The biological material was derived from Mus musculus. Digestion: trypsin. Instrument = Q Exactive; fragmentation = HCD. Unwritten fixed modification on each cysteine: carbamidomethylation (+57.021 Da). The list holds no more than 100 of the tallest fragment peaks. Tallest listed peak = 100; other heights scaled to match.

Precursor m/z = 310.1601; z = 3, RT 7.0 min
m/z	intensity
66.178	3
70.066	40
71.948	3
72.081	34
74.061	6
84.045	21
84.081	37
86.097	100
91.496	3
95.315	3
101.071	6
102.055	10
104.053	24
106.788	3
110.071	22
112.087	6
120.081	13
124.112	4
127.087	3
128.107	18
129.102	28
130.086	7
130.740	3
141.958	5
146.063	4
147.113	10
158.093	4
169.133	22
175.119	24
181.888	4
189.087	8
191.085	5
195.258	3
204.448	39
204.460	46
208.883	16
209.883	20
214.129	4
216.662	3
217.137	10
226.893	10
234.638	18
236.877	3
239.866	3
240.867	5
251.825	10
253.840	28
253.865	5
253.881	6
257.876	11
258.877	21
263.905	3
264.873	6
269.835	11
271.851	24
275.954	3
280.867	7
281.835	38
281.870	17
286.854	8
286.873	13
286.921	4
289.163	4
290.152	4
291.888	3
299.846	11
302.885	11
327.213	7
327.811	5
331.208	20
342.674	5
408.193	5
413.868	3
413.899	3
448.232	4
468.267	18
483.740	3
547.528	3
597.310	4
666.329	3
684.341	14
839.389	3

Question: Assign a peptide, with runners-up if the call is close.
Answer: LMSEHGVR
Estimated probability: 99%
Other possibilities: -

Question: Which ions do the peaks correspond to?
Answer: V immonium at 72.081; E-18 immonium at 84.045; L/I immonium at 86.097; E immonium at 102.055; M immonium at 104.053; H immonium at 110.071; R-17 immonium at 112.087; y1-17 at 158.093; y1 at 175.119; a2 at 217.137; y4^2 at 234.638; y5-18^2 at 290.152; y3 at 331.208; y6^2 at 342.674; y7^2 at 408.193; y4 at 468.267; y5 at 597.310; y6-18 at 666.329; y6 at 684.341

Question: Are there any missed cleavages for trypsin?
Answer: Zero.